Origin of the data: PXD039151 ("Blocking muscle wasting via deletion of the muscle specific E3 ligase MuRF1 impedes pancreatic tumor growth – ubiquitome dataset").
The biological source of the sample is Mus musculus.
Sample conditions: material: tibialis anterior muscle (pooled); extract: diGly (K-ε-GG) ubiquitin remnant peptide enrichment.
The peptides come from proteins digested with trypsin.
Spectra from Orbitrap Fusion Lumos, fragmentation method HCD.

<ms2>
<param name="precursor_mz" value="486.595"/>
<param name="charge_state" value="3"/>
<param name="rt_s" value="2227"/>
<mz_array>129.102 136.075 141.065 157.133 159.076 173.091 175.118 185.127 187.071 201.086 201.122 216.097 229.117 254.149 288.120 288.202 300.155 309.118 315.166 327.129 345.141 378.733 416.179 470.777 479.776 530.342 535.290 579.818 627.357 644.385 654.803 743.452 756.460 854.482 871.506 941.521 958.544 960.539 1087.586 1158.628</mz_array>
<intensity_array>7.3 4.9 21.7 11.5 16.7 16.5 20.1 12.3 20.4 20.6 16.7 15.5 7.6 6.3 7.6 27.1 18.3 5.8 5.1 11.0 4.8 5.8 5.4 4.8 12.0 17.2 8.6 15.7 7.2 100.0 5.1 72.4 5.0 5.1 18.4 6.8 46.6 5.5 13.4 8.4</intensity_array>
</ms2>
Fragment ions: y1+ +R (175.118) | y2+ +L (288.202) | y3+ +K[GG] (530.342) | y4+ +N (644.385) | y5+ +V (743.452) | y6+ +Q (871.506) | y7+ +S (958.544) | y7++ (479.776) | y8+ +E (1087.586) | y9+ +A (1158.628) | y9++ (579.818) | b2+ +AD (187.071) | b3+ +I (300.155) | y4-NH3+ (627.357) | y6-NH3+ (854.482) | y7-NH3+ (941.521) | y8-H2O++ (535.290) | a2+ (159.076) | internal-IA-CO (157.133) | internal-AE-CO (173.091) | internal-IA (185.127) | internal-AE (201.086) | internal-DI-CO (201.122) | internal-SQ (216.097) | internal-DI (229.117) | internal-AES (288.120) | internal-SQV (315.166) | internal-ESQ-H2O (327.129) | internal-ESQ (345.141) | internal-AESQ (416.179)
Rank 1: ADIAESQVNK[GG]LR
Probability: 99%
Chemical formula: C60H104N20O22 | Calculated mass: 1456.7634 Da | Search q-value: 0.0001 | Precursor neutral mass: 1456.763 Da | Order not fixed by the main ion series: A1-D2